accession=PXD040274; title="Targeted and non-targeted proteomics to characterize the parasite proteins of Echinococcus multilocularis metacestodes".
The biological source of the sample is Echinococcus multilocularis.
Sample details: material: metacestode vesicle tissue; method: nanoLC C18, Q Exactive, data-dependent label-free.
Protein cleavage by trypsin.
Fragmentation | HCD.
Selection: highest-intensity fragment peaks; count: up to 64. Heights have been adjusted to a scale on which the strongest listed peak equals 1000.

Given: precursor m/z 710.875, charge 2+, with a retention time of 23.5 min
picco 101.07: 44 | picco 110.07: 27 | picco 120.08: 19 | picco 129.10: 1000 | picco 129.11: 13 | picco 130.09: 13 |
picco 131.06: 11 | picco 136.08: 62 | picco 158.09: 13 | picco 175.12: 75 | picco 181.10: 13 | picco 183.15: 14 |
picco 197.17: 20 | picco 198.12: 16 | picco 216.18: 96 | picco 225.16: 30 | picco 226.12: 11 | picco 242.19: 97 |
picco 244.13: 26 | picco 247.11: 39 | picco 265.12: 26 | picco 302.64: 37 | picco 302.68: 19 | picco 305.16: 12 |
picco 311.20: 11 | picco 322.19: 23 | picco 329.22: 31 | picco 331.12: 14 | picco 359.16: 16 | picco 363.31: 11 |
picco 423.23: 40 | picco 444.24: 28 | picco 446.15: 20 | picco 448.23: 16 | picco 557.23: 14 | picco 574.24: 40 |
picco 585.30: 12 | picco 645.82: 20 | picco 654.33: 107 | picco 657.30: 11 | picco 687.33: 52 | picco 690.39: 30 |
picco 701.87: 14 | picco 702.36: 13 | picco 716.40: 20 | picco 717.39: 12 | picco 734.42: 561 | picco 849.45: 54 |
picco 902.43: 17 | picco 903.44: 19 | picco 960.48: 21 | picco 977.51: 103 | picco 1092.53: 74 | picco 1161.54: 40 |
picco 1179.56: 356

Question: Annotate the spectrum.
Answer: {"y1": 175.12, "y2": 322.19, "y3": 423.23, "y6": 734.42, "y7": 849.45, "y8": 977.51, "y9": 1092.53, "y10": 1179.56, "y11++": 654.33, "b2": 242.19, "b3": 329.22, "b4": 444.24, "b6": 687.33, "y1-NH3": 158.09, "y2-NH3": 305.16, "y6-H2O": 716.40, "y6-NH3": 717.39, "y8-NH3": 960.48, "y10-H2O": 1161.54, "y11-NH3++": 645.82, "b2-NH3": 225.16, "b3-H2O": 311.20, "parent-H2O++": 701.87, "parent-NH3++": 702.36, "SDQ internal": 331.12, "imm(Q)": 101.07, "imm(F)": 120.08}

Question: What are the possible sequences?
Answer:
#1 IKSDQDPTLTFR: high

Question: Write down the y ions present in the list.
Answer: y1, y2, y3, y6, y7, y8, y9, y10 and y11.

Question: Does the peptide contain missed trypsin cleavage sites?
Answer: Yes, 1: after K2.

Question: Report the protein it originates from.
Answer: Succinate dehydrogenase [ubiquinone] iron-sulfur subunit, mitochondrial (SDHB1, A0A1Z4EAX0), residues 58 to 69 (other genes whose proteins hold it: 1).